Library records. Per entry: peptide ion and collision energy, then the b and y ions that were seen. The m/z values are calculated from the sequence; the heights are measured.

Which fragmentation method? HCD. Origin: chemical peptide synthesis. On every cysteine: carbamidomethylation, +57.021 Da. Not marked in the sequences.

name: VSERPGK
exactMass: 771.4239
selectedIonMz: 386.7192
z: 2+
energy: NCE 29
mz: [147.113,187.108,204.134,293.669,301.187,337.185,457.288,472.251,569.304,586.331,626.326,673.363]
abundance: [24,52,10,3,53,83,56,26,21,235,23,999]
assignment: ["y1","b2","y2","y5 2+","y3","y6 2+","y4","b4","b5","y5","b6","y6"]

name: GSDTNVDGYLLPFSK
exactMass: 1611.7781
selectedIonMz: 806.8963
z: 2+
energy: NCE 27
mz: [145.061,147.113,234.145,260.088,361.135,381.213,475.178,478.266,574.247,591.350,677.356,689.274,704.434,746.295,778.386,867.497,909.358,924.519,1022.443,1039.546,1135.527,1138.614,1252.657,1353.705,1379.648,1468.732]
abundance: [13,19,82,24,76,39,49,999,117,153,5,27,106,11,8,42,28,169,46,503,62,156,95,20,2,6]
assignment: ["b2","y1","y2","b3","b4","y3","b5","y4","b6","y5","y12 2+","b7","y6","b8","y14 2+","y7","b9","y8","b10","y9","b11","y10","y11","y12","b13","y13"]

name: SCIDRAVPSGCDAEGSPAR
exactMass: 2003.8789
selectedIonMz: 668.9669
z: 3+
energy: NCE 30
mz: [175.119,248.070,343.209,352.163,430.241,450.224,487.262,522.251,602.257,602.266,616.305,687.342,703.319,802.369,802.388,822.873,879.415,986.472,1019.421,1043.494,1106.453,1203.506,1203.525]
abundance: [81,99,89,95,71,32,393,44,556,556,333,174,134,999,999,102,162,71,72,85,103,166,166]
assignment: ["y1","b2","y3","b6 2+","y4","b8 2+","y5","b10 2+","y12 2+","b11 2+","y6","y7","b6","y8","b7","y16 2+","y17 2+","b9","y10","b10","y11","y12","b11"]

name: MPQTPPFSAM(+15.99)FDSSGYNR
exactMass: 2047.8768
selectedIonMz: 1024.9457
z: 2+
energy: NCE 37
mz: [175.119,229.101,289.162,357.159,458.207,509.247,596.279,683.311,747.820,796.346,798.338,945.406,1092.442,1163.479,1250.511,1397.579,1494.632,1591.685]
abundance: [133,92,30,333,177,139,126,999,120,270,121,238,34,24,89,77,88,112]
assignment: ["y1","b2","y2","b3","b4","y4","y5","y6","y13 2+","y14 2+","y7","y8","y9","y10","y11","y12","y13","y14"]

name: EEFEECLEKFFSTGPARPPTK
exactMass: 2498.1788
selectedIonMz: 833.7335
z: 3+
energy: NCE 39
mz: [147.113,248.160,259.092,345.213,383.732,406.161,412.243,442.266,506.283,535.203,598.367,664.246,669.404,717.399,766.457,823.478,824.277,924.526,1011.558,1121.054,1158.627,1305.695,1341.567,1433.790,1562.833,1675.917]
abundance: [115,30,999,183,149,372,97,882,27,57,111,27,161,120,641,840,26,450,773,23,554,427,24,123,79,20]
assignment: ["y1","y2","b2","y3","y7 2+","b3","y8 2+","y4","y10 2+","b4","y5","b5","y6","y13 2+","y7","y8","b6","y9","y10","y19 2+","y11","y12","b10","y13","y14","y15"]

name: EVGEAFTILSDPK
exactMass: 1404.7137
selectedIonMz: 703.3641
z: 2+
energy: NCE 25
mz: [147.113,229.118,244.166,286.140,359.193,415.182,446.225,460.758,486.219,496.277,559.309,589.309,633.288,638.843,672.393,734.336,773.440,847.420,920.509,960.504,991.546,1047.536,1120.589,1162.563,1177.610]
abundance: [21,415,681,82,147,125,301,9,97,14,439,38,68,25,300,35,788,39,891,24,864,15,111,36,999]
assignment: ["y1","b2","y2","b3","y3","b4","y4","y8 2+","b5","y9 2+","y5","y11 2+","b6","y12 2+","y6","b7","y7","b8","y8","b9","y9","b10","y10","b11","y11"]

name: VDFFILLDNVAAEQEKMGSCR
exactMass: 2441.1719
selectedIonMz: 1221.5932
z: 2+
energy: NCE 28
mz: [175.119,335.150,362.171,479.203,509.239,610.244,622.324,735.408,738.339,740.338,848.492,867.381,910.935,967.477,995.440,1041.011,1195.519,1266.557,1479.668,1594.695]
abundance: [500,153,774,858,667,697,948,878,463,191,185,277,261,171,464,234,428,999,271,202]
assignment: ["y1","y2","b3","y4","b4","y5","b5","b6","y6","y13 2+","b7","y7","y16 2+","y17 2+","y8","y18 2+","y10","y11","y13","y14"]